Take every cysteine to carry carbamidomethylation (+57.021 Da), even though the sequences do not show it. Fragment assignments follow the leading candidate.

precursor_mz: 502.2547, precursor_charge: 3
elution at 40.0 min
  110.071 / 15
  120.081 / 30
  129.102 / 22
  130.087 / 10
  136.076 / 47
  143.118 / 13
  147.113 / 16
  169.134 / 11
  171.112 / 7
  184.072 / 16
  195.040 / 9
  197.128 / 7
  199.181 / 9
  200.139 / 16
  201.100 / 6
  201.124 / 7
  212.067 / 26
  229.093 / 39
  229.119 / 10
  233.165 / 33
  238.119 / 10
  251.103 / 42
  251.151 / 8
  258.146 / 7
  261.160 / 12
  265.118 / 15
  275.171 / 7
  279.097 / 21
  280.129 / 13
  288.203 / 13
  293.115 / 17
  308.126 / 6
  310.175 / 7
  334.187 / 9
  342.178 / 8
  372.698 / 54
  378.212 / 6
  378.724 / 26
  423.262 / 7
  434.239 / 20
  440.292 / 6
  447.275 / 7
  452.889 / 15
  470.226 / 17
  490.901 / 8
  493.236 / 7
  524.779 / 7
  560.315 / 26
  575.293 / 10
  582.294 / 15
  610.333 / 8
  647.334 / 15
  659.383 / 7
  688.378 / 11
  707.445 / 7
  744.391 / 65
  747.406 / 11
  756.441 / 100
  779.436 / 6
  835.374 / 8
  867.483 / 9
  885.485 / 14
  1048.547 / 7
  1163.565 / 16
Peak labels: 147.113: y1 +K, 310.175: y2 +Y, 423.262: y3 +L, 560.315: y4 +H, 659.383: y5 +V, 756.441: y6 +P, 378.724: y6++, 885.485: y7 +E, 1048.547: y8 +Y, 524.779: y8++, 1163.565: y9 +D, 582.294: y9++, 229.093: b2 +NN, 342.178: b3 +I, 129.102: y1-H2O, 130.087: y1-NH3, 867.483: y7-H2O, 434.239: y7-H2O++, 212.067: b2-NH3, 201.100: a2, 169.134: internal PV-CO, 197.128: internal PV, 201.124: internal ID-CO, 229.119: internal ID, 251.103: internal DY-CO, 251.151: internal HL, 265.118: internal YE-CO, 279.097: internal DY, 293.115: internal YE, 334.187: internal PVH, 447.275: internal PVHL, 610.333: internal PVHLY, 110.071: imm. H, 136.076: imm. Y
Assignment: NNIDYEPVHLYK - 99%
Modifications: none
Molecular formula: C69H101N17O21
Calculated monoisotopic mass: 1503.7358 Da
Share of listed intensity explained: 58%
Backbone bonds with an ion: 10 of 11
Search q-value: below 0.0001
Neutral mass: 1503.742 Da
Order taken from the database: none

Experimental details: Species: Mus musculus. Nuclear/cytoplasmic protein kit extraction, sonication, acetone precipitation, trypsin digestion, DTT/IAA; nanoLC (EASY-nLC 1200, 25 cm C18, 90 min gradient) on Orbitrap Exploris 480 with FAIMS (-45/-65 V), DDA top-25 HCD. Proteins were subjected to digestion with trypsin. Recorded with HCD fragmentation (instrument: Orbitrap Exploris 480).